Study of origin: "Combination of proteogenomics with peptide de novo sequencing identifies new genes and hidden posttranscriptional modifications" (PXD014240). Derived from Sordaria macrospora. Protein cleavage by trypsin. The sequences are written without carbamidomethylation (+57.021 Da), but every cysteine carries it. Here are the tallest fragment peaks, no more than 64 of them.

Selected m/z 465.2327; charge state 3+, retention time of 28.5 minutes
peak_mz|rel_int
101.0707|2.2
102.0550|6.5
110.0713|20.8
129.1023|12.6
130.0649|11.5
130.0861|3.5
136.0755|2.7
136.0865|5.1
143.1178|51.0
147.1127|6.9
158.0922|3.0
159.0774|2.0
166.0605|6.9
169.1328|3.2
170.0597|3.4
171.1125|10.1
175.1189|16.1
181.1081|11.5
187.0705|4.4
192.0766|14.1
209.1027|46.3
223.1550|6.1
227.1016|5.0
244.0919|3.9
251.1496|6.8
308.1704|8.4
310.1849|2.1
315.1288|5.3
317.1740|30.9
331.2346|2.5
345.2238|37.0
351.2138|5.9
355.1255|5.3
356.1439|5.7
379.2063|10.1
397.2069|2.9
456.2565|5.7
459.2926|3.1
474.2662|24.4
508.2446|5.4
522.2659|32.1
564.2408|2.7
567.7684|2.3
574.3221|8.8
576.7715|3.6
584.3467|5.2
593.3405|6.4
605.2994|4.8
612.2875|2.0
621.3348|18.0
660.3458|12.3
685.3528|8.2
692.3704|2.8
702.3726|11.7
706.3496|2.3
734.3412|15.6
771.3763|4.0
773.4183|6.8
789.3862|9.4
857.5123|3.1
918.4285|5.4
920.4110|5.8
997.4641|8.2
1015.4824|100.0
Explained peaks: 175.1189: y1 | 345.2238: y3 | 474.2662: y4 | 660.3458: y5 | 789.3862: y6 | 918.4285: y7 | 1015.4824: y8 | 508.2446: y8 2+ | 576.7715: y9 2+ | 612.2875: y10 2+ | 171.1125: b2 | 379.2063: b4 | 605.2994: b6 | 734.3412: b7 | 920.4110: b8 | 158.0922: y1-NH3 | 456.2565: y4-H2O | 771.3763: y6-H2O | 997.4641: y8-H2O | 567.7684: y9-H2O 2+ | 143.1178: a2 | 351.2138: a4 | 706.3496: a7 | 159.0774: int(EG-CO) | 181.1081: int(AH-CO) | 187.0705: int(EG) | 209.1027: int(AH) | 227.1016: int(PE) | 308.1704: int(VAH) | 356.1439: int(PEE) | 102.0550: Imm-E | 110.0713: Imm-H
Candidate sequences:
* AVAHPEEWEGIR: very high
Mods: none
Formula: C62H92N18O19
Theoretical neutral mass: 1392.6786 Da
Precursor error: -1.7 ppm
Matched intensity: 65%
Bond coverage: 9 of 11
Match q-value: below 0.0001
Protein: Uncharacterized protein (SMACR_08764, A0A8S8ZLU0)
Position in protein: 131-142
Taxon: Sordaria macrospora
Observed mass: 1392.676 Da
Order not shown by the fragments: A1-V2, G10-I11